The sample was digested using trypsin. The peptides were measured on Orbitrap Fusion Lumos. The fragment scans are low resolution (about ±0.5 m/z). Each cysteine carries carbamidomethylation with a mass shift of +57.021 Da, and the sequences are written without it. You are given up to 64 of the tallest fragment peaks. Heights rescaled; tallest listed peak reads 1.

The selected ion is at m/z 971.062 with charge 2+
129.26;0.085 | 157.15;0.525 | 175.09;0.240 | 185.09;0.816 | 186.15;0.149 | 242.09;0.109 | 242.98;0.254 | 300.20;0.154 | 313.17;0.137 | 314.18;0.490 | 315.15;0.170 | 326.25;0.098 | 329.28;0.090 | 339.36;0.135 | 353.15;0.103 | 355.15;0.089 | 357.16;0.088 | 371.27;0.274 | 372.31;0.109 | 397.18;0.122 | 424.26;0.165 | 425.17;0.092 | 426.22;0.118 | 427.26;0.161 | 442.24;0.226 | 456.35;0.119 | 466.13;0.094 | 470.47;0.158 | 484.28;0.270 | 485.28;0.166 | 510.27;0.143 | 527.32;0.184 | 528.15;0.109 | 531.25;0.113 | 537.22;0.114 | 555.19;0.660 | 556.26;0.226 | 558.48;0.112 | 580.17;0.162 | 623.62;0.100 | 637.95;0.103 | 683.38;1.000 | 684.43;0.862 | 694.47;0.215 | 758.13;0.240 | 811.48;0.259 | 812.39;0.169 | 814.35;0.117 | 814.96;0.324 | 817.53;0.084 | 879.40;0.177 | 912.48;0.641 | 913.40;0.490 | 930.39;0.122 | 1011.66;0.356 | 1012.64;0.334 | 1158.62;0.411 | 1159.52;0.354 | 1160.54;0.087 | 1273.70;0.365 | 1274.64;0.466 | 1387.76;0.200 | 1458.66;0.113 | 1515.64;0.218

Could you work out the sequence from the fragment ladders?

Neutral precursor mass: 1940.109 Da, from m/z 971.062 at charge 2+.

y ladder as read from the C-terminus, with water plus a proton (19.018) as the base:
y1 175.09: +156.07 = R
y? 683.38: +508.29 = a gap that this step does not resolve
y? 811.48: +128.10 = K/Q
y? 912.48: +101.00 = T
y? 1011.66: +99.18 = V
y? 1158.62: +146.96 = F
y? 1273.70: +115.08 = D
Remainder from the last y ion to MH+: 667.42 = a gap that this step does not resolve

The b-ion series, read from the N-terminus, with a start of 1.007 (one proton):
b2 185.09: +184.08 = a gap, perhaps A + L/I, or P + S
b3 314.18: +129.09 = E
b4 427.26: +113.08 = L/I
b5 484.28: +57.02 = G
b6 555.19: +70.91 = A
b? 930.39: +375.20 = a gap that this step does not resolve

b 555.19 plus y 1273.70 differs from the neutral mass plus two protons by 113.23 = L/I

Partial sequence: {184.08}ELGALDFVT(K/Q){508.29}R. Any L could be I.

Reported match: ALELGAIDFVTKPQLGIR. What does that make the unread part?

- AL: calculated 184.121, observed 184.08
- PQLGI: calculated 508.301, observed 508.29
Peptide mass: 1940.109 Da (calculated).

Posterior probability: 99%
Annotation: y_6 = 683.38; b_2 = 185.09; b_6 = 555.19; y_8 = 912.48; a_2 = 157.15; b_3 = 314.18; y_10 = 1158.62; y_11 = 1273.70; y_9 = 1011.66; y_10 13C = 1159.52; y_15(2+) = 814.96; b_5 = 484.28; y_7 = 811.48; y_14(2+) = 758.13; y_1 = 175.09; b_6 13C = 556.26; a_6 = 527.32; y_7 13C = 812.39; b_4 = 427.26; b_9 = 930.39; b_6-18 = 537.22